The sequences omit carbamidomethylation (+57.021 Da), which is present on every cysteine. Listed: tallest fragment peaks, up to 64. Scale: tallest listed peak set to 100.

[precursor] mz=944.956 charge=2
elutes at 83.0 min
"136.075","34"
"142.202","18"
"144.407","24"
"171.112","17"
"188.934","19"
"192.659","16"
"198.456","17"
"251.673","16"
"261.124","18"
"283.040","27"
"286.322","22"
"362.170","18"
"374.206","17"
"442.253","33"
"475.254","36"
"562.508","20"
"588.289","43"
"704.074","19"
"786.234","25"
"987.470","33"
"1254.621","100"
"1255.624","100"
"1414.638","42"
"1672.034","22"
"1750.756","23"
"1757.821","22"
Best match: TPYLCPAVENGVPVCGR
Assignment confidence: 90%
Not ruled out: none
Theoretical neutral mass: 1887.8971 Da
Intensity explained: 58%
Bonds covered: 5 of 16
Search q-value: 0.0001
Protein: trypsin (LOC115589972, A0A671UGD5)
Position in protein: 198-214
Measured neutral mass: 1887.897 Da
Stretches of unproven order: T1-Y3, P6-V8, E9-V12, P13-R17
Annotated peaks:
- 136.075: imm(Y)
- 171.112: a(2)
- 261.124: int PY
- 362.170: b(3)
- 374.206: int PYL
- 475.254: b(4)
- 588.289: y(5)
- 987.470: y(9)
- 1254.621: y(12)
- 1255.624: y(12) iso1
- 1414.638: y(13)

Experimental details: Biological source: Sparus aurata. Sample conditions: material: liver; trial: net handling; time: 45 days. Digestion enzyme: trypsin. Acquisition instrument: Q Exactive.